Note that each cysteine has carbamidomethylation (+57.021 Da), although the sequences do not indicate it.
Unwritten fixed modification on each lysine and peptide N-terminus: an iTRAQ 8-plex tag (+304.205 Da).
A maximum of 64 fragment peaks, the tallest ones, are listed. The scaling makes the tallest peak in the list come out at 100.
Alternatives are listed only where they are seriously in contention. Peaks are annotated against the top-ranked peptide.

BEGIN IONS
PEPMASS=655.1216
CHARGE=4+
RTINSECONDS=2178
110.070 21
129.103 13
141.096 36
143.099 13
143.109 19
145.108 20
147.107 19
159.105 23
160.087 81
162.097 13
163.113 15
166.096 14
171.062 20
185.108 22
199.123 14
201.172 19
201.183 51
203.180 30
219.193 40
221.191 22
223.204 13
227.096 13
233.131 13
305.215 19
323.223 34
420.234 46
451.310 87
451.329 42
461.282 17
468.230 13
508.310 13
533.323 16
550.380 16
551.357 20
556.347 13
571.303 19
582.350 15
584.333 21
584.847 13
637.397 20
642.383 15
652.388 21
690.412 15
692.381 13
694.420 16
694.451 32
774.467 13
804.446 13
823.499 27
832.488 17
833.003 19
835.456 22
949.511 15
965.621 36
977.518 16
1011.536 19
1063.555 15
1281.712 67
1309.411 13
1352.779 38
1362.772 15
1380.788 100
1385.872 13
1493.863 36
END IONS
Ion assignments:
451.310,y1 +K
550.380,y2 +V
694.451,y4 +GS
1011.536,y7 +GME
420.234,b1 +D
533.323,b2 +I
965.621,b3 +K
584.333,b5^2 +SD
1281.712,b6 +N
1380.788,b7 +V
1493.863,b8 +L
832.488,b10^2 +LG
1362.772,b7-H2O
823.499,b10-H2O^2
1352.779,a7
Rank 1: DIKSDNVLLGMEGSVK
Assignment confidence: 0.90
Runners-up: nothing close
Modified residues: only the fixed ones
Bond coverage: 12 of 15
Protein match: Serine/threonine-protein kinase PAK 2 (Pak2, Q8CIN4)
Measured neutral mass: 2616.457 Da

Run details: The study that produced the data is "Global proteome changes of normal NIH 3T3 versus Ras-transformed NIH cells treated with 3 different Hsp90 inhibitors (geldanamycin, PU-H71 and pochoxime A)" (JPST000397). The biological source of the sample is Mus musculus. Sample conditions: material: cultured fibroblast cells; time: 24 h treatment; medium: DMEM with 10% fetal bovine serum; mixed in run: normal NIH-3T3 and Ras-transformed NIH-3T3 cells treated with vehicle (DMSO), geldanamycin, PU-H71 or pochoxime A. The proteins had been digested by trypsin. Measurements were performed with TripleTOF 5600 as the instrument.